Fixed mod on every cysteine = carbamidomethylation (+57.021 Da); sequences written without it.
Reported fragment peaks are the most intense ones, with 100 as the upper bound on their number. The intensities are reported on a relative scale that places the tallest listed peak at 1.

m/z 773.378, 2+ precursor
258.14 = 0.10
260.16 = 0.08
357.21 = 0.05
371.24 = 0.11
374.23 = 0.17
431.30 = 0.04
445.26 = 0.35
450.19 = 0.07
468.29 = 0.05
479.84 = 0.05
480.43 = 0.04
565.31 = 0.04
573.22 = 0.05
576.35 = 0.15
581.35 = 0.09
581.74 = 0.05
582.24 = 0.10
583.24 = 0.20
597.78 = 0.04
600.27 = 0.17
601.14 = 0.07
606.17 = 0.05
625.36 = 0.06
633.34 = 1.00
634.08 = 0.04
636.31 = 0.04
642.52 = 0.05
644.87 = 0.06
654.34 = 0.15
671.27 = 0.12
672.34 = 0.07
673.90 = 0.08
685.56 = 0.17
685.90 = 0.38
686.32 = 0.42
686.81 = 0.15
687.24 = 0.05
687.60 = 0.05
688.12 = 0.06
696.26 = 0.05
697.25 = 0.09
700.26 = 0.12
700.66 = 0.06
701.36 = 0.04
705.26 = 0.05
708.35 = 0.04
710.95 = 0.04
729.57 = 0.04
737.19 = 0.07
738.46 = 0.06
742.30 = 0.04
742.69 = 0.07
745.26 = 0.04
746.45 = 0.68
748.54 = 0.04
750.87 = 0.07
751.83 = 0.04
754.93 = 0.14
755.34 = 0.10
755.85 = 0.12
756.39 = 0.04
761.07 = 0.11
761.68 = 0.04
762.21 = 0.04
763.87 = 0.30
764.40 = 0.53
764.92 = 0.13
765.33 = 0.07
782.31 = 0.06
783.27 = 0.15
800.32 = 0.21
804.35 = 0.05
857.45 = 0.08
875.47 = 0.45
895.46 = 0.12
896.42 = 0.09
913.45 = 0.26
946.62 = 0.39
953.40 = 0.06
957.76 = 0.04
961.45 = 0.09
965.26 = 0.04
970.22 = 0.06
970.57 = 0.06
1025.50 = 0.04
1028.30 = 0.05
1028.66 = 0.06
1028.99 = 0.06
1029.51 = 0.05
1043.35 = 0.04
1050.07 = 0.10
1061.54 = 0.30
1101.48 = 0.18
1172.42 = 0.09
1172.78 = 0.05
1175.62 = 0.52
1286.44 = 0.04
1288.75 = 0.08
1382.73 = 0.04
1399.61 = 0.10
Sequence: AGELNDAELGMANLK
Assignment confidence: confident, 99%
Close rivals: none
Elemental formula: C64H108N18O24S
Theoretical neutral mass: 1544.7505 Da
Protein: STI1 domain-containing protein (AB1Y20_018461, A0AB34JSD3)
Residues: 162-176
Order not shown by the fragments: A1-E3
Ion assignments: 258.14 b3 | 260.16 y2 | 357.21 y3-NH3 | 371.24 b4 | 374.23 y3 | 445.26 y4 | 468.29 b5-NH3 | 576.35 y5 | 582.24 b6-H2O | 583.24 b6-NH3 | 600.27 b6 | 601.14 b6+i | 633.34 y6 | 644.87 y12(2+) | 654.34 b7-NH3 | 671.27 b7 | 672.34 b7+i | 746.45 y7 | 764.40 p-H2O(2+) | 782.31 b8-H2O | 783.27 b8-NH3 | 800.32 b8 | 857.45 y8-H2O | 875.47 y8 | 895.46 b9-H2O | 913.45 b9 | 946.62 y9 | 953.40 b10-NH3 | 970.57 b10 | 1061.54 y10 | 1101.48 b11 | 1172.42 b12 | 1175.62 y11 | 1288.75 y12 | 1382.73 b14-NH3 | 1399.61 b14

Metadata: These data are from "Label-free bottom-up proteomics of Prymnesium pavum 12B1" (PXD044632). The biological material was derived from Prymnesium parvum. Sample conditions: strain: 12B1; material: lyophilized cell pellet; extract: tryptic peptides (urea/SDS lysate). The digestion used trypsin. Run on Orbitrap Fusion, fragmented with CID. Fragment m/z values are accurate only to about 0.5.